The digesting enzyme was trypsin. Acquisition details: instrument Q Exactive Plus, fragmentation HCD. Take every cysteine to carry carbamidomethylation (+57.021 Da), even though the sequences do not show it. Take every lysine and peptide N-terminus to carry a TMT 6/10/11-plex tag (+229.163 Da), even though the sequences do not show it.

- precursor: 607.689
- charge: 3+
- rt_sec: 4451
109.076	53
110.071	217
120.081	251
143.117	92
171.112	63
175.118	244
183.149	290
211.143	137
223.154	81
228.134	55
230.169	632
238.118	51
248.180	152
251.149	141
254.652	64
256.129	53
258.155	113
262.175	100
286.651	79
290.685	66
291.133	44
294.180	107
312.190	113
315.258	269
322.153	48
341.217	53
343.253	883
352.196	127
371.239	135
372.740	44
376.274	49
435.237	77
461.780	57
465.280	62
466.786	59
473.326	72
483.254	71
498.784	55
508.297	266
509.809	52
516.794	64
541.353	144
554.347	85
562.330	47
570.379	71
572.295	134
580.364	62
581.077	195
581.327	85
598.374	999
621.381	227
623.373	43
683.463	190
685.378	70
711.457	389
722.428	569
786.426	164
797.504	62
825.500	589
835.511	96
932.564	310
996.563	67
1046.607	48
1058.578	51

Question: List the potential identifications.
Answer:
#1 LPTGINPLTLHIM(ox)R: 99%

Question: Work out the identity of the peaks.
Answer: y1 = 175.12 | y2 = 322.15 | y3 = 435.24 | y4 = 572.30 | y4(2+) = 286.65 | y5 = 685.38 | y6 = 786.43 | y8 = 996.56 | y8(2+) = 498.78 | b1 = 343.25 | b3 = 541.35 | b4 = 598.37 | b5 = 711.46 | b6 = 825.50 | y2-CH4SO = 258.16 | y3-CH4SO = 371.24 | y4-CH4SO = 508.30 | y4-CH4SO(2+) = 254.65 | y5-CH4SO = 621.38 | y6-CH4SO = 722.43 | y7-CH4SO = 835.51 | y8-CH4SO = 932.56 | y8-CH4SO(2+) = 466.79 | y9-CH4SO = 1046.61 | b4-H2O = 580.36 | a1 = 315.26 | a4 = 570.38 | a5 = 683.46 | a6 = 797.50 | GI-CO internal = 143.12 | GI internal = 171.11 | PL-CO internal = 183.15 | PL internal = 211.14 | LH-CO internal = 223.15 | IN internal = 228.13 | PTG-H2O internal = 238.12 | LH internal = 251.15 | PTG internal = 256.13 | PLT-H2O internal = 294.18 | PLT internal = 312.19 | TLH internal = 352.20 | LTLH internal = 465.28 | PTGIN internal = 483.25 | PLTLH internal = 562.33 | imm. H = 110.07 | intact tag = 230.17

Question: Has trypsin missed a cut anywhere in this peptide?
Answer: There are none.